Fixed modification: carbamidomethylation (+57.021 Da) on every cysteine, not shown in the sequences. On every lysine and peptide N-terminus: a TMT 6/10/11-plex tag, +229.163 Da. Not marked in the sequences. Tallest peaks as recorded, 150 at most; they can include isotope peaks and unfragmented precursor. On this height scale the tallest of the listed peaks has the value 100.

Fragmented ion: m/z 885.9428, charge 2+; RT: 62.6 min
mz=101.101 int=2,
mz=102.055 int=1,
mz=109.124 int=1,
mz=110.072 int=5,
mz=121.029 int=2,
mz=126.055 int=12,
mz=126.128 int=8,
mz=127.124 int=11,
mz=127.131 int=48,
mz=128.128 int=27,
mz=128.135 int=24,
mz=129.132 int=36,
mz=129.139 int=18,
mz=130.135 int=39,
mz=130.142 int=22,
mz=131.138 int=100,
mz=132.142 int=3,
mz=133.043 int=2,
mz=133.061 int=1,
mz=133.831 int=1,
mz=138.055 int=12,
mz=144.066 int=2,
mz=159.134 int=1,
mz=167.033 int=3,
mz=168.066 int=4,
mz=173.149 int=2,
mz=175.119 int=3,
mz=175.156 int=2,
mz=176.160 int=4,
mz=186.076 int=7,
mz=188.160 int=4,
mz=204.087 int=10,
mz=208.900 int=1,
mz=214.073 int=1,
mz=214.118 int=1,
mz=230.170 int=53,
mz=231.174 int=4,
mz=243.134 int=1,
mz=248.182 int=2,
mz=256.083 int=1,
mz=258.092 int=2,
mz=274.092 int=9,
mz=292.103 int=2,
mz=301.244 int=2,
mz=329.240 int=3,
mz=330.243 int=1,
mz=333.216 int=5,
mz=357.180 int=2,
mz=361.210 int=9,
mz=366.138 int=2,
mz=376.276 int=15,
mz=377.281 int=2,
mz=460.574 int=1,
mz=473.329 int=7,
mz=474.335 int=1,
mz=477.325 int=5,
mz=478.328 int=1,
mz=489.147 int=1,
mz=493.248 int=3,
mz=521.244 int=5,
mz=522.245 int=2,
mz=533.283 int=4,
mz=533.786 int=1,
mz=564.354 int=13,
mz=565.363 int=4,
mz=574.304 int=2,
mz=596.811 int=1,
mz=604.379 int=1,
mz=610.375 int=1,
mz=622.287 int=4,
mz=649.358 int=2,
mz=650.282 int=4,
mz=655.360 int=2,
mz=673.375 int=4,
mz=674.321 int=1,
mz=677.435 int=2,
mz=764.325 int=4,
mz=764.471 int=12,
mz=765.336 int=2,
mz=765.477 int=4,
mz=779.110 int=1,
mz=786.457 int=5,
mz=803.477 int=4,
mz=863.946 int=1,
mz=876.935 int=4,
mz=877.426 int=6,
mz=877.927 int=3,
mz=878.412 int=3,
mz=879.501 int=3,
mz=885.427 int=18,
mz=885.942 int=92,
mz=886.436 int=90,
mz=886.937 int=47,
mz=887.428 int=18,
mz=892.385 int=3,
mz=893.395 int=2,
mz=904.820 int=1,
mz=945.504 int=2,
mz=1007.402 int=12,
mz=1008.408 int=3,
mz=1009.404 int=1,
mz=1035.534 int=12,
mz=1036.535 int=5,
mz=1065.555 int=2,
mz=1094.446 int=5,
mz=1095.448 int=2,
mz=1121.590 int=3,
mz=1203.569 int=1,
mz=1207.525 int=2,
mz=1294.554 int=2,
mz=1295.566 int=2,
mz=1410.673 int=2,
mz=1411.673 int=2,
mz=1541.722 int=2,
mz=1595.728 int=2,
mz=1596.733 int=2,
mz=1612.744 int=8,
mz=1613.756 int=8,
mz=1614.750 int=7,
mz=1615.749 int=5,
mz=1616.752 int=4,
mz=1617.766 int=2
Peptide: MCENQDSISTK (0.99)
Calculated mass: 1769.8694 Da
Precursor mass error: +0.9 ppm
Source protein: Albumin (ALB, P49822)
Position in protein: 288-298
Protein's organism: Canis lupus
Observed mass: 1769.871 Da
Termini: one end was not made by the enzyme
Explained peaks:
ion	m/z
E immonium	102.055
reporter	126.128
reporter	127.124
reporter	127.131
reporter	128.128
reporter	128.135
reporter	129.132
reporter	129.139
reporter	130.135
reporter	130.142
reporter	131.138
reporter M+1	132.142
C(cam) immonium	133.043
cleaved tag	230.170
cleaved tag M+1	231.174
a1	333.216
b1	361.210
y1	376.276
y1 M+1	377.281
y2	477.325
y2 M+1	478.328
a2	493.248
b2	521.244
b2 M+1	522.245
y3	564.354
a3	622.287
b3	650.282
y4	677.435
b4	764.325
y5	764.471
y5 M+1	765.477
precursor-H2O(2+)	876.935
precursor-NH3(2+)	877.426
precursor-NH3(2+) M+1	877.927
y6	879.501
precursor(2+)	885.942
precursor(2+) M+1	886.436
precursor(2+) M+2	886.937
b5	892.385
b5 M+1	893.395
b6	1007.402
b6 M+1	1008.408
b6 M+2	1009.404
b7	1094.446
b7 M+1	1095.448
y8	1121.590
b8	1207.525
b9	1294.554
b9 M+1	1295.566
y10	1410.673
y10 M+1	1411.673

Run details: The sample was prepared from Canis lupus familiaris. Sample conditions: material: cerebrospinal fluid. The peptides result from digestion with trypsin. Instrument = Q Exactive Plus.